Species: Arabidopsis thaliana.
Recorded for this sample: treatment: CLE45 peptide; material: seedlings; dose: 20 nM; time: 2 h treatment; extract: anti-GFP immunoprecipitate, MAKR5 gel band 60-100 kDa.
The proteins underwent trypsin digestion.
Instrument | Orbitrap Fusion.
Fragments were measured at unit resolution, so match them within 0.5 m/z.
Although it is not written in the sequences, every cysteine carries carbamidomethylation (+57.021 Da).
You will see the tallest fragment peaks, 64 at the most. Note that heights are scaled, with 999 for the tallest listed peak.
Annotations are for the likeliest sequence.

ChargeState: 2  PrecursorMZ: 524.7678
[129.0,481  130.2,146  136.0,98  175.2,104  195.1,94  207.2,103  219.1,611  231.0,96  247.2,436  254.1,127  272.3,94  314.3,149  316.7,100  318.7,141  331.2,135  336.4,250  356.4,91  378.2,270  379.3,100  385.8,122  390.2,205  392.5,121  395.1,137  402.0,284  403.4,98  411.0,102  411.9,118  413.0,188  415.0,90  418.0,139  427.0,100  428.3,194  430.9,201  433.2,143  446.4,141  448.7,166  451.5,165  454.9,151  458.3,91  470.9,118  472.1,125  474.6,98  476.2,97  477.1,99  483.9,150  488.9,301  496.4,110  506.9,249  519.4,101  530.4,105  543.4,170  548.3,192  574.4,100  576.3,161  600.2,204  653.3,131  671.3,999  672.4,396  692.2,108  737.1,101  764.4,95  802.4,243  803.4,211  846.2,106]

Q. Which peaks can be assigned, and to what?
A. 129.0 y_1-H2O | 219.1 a_2 | 247.2 b_2 | 336.4 y_6 2+ | 378.2 b_3 | 379.3 b_3 iso1 | 574.4 y_5 | 671.3 y_6 | 672.4 y_6 iso1 | 802.4 y_7

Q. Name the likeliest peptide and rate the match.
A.
* M[Oxidation]VMPGDRVK 90%
* MVM[Oxidation]PGDRVK 5%

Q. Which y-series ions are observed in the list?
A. y5, y6 and y7.

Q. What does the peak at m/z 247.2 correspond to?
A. The m/z 247.2 peak is b_2, meaning the first 2 residues (MV), charge 1+.